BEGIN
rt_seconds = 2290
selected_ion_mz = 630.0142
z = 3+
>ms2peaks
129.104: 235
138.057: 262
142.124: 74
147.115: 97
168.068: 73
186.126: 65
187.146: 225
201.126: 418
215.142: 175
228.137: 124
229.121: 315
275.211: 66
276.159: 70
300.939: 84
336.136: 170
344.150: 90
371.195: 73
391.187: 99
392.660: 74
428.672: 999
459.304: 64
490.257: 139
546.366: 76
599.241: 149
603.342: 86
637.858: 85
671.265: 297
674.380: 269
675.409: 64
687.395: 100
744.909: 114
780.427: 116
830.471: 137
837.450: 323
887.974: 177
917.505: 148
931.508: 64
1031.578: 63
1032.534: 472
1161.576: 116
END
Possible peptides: {"LTNADVGKDADLESAIKK": "99%"}
Mods: none; Monoisotopic mass: 1886.9949 Da; Intensity explained: 27%; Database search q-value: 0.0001; From protein: Cysteine--tRNA ligase (cysS, A0A9Q3SWX1); Location: 335-352; Protein's organism: Leuconostoc gasicomitatum; Neutral mass: 1887.021 Da; Residues the ladder does not order: G7-L12, S14-I16
Matched peaks: y1-H2O 129.10 | y1 147.12 | a2 187.15 | b2 215.14 | y2 275.21 | y5 546.37 | y12²⁺ 637.86 | y6 675.41 | y13²⁺ 687.40 | y14²⁺ 744.91 | y15²⁺ 780.43 | y16²⁺ 837.45 | y17²⁺ 887.97

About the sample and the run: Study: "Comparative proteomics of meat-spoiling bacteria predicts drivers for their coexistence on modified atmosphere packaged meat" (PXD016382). Experimental condition: material: bacterial cells; medium: meat simulation medium; time: exponential growth phase. The sample was digested using trypsin. The measurements used Q Exactive HF-X as the mass spectrometer and HCD for fragmentation.